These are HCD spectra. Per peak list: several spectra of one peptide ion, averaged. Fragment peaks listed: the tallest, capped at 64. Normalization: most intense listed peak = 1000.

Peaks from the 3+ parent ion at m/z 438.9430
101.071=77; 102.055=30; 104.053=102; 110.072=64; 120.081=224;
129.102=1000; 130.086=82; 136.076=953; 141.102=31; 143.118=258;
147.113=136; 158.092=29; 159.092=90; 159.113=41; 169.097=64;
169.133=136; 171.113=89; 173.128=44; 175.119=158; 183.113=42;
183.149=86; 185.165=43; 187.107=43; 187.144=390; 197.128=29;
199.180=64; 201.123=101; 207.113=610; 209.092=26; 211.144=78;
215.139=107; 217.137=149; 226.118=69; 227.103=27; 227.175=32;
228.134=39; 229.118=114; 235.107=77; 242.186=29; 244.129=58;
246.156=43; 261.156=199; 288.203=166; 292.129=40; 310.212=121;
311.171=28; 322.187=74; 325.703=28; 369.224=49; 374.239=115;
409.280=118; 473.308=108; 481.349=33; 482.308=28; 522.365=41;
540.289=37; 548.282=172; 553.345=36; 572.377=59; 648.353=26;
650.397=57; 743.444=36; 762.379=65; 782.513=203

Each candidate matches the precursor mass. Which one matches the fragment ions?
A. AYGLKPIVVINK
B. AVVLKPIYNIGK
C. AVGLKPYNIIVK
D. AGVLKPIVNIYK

A = AYGLKPIVVINK. Matched b and y ion counts: 9 for A, 3 for B, 3 for C and 2 for D.

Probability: 99%
Ion assignments: 129.102 -> y1-H2O, 130.086 -> y1-NH3, 136.076 -> immonium Y, 147.113 -> y1, 207.113 -> a2, 235.107 -> b2, 244.129 -> y2-NH3, 261.156 -> y2, 292.129 -> b3, 310.212 -> internal-PIV, 374.239 -> y3, 409.280 -> internal-PIVV, 473.308 -> y4, 522.365 -> internal-PIVVI, 572.377 -> y5, 743.444 -> b7, 782.513 -> y7